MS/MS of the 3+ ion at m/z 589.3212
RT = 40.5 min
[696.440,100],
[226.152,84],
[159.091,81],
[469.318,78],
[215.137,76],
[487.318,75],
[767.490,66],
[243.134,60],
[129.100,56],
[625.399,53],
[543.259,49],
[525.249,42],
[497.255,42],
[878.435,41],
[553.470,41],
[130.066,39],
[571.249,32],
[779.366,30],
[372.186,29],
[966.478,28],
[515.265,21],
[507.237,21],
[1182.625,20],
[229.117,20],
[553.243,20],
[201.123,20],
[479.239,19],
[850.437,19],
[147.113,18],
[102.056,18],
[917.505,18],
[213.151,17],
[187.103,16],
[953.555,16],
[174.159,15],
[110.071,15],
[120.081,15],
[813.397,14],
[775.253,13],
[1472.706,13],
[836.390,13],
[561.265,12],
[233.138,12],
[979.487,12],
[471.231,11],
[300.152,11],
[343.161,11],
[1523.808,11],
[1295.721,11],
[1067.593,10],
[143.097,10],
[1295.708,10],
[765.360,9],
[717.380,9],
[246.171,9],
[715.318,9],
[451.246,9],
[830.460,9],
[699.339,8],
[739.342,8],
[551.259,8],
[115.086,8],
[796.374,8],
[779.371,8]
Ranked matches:
  LEEVLDNWAAGVPKPK | very high, 99%
Molecular formula: C81H128N20O24
Monoisotopic mass: 1764.9410 Da
Precursor error: +0.4 ppm
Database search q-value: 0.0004
Neutral mass: 1764.942 Da
Fragment ions: immonium E = 102.056, y1-H2O = 129.100, y1 = 147.113, immonium W = 159.091, a2 = 215.137, y2-H2O = 226.152, b2 = 243.134, int LDN = 343.161, y4 = 469.318, y6 = 625.399, y7 = 696.440, b7-NH3 = 796.374, b7 = 813.397, y9 = 953.555, y10 = 1067.593, y11 = 1182.625, y12 = 1295.708, y14 = 1523.808

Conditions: The peptides come from proteins digested with trypsin.